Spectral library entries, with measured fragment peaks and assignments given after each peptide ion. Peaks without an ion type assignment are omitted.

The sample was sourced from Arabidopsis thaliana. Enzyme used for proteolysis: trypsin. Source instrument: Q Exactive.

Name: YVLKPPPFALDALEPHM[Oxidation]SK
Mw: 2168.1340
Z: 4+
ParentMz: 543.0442
mzs: [120.082,129.103,130.086,136.076,147.113,157.134,159.077,185.129,187.071,201.125,229.119,234.145,235.120,235.145,242.187,263.140,300.157,308.152,316.166,317.182,349.717,363.668,381.181,464.734,510.269,518.239,526.307,551.297,597.281,601.373,615.295,623.352,698.430,726.323,744.338,752.893,784.892,793.417,833.426,857.419,928.450,979.490,1043.475]
intensities: [56.4,54.5,6.5,100.0,12.4,16.2,6.9,10.6,7.4,8.0,13.6,3.7,6.7,78.9,9.8,25.8,19.5,16.1,3.9,4.1,22.5,6.8,10.8,6.8,15.8,12.4,3.5,30.3,4.3,4.0,70.3,4.3,4.1,9.1,10.6,9.7,11.1,4.1,8.2,11.2,8.1,7.8,7.6]
ion: ["imm F","y_1-H2O","y_1-NH3","imm Y","y_1","internal AL-CO","internal DA-CO","internal AL","internal DA","internal LD-CO","internal LD","y_2","internal PH","a_2","internal LK","b_2","internal ALD","y_5^2","internal PFA","y_3-CH4SO","b_6^2","y_6-H2O^2","y_3","y_8^2","internal PPPFA","y_4","internal PPFAL","y_5-CH4SO","y_5-H2O","b_5","y_5","internal PPPFAL","b_6","y_6-H2O","y_6","y_14-CH4SO^2","y_14^2","y_7-CH4SO","y_15^2","y_7","y_8","y_9-CH4SO","y_9"]
Match probability: 0.99

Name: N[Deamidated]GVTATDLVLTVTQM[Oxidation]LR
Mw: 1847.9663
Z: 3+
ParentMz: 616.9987
mzs: [145.061,173.056,173.093,173.129,175.120,187.145,197.129,201.124,215.140,244.130,272.125,288.120,288.204,328.189,330.167,332.677,355.161,371.241,389.168,426.199,429.236,435.240,444.211,499.303,527.248,545.258,563.300,600.349,642.276,660.286,664.348,699.418,755.358,756.347,763.416,773.370,800.466,854.430,864.464,872.439,913.550,959.540,977.549,1012.622,1058.607,1076.619]
intensities: [5.4,10.0,8.8,21.6,15.5,5.6,9.9,14.4,6.4,16.9,12.1,7.3,10.4,4.9,11.4,5.3,9.9,6.5,11.4,12.2,5.4,13.8,10.7,19.0,9.1,5.6,30.4,78.1,13.8,28.1,100.0,42.7,25.0,8.1,45.5,38.3,68.4,14.1,61.5,22.1,41.1,12.8,36.6,6.8,6.7,6.4]
ion: ["a_2","b_2","internal TA","internal VT-CO","y_1","internal LT-CO","internal LT-H2O","internal VT","internal LT","a_3","b_3","internal ATD","y_2","internal DLV","internal TDL","y_5^2","b_4-H2O","y_3-CH4SO","internal TATD","b_5-H2O","internal TDLV","y_3","b_5","y_4-CH4SO","b_6-H2O","b_6","y_4","y_5-CH4SO","b_7-H2O","b_7","y_5","y_6-CH4SO","b_8-H2O","b_8-NH3","y_6","b_8","y_7-CH4SO","b_9-H2O","y_7","b_9","y_8-CH4SO","y_8-H2O","y_8","y_9-CH4SO","y_9-H2O","y_9"]
Match probability: 0.99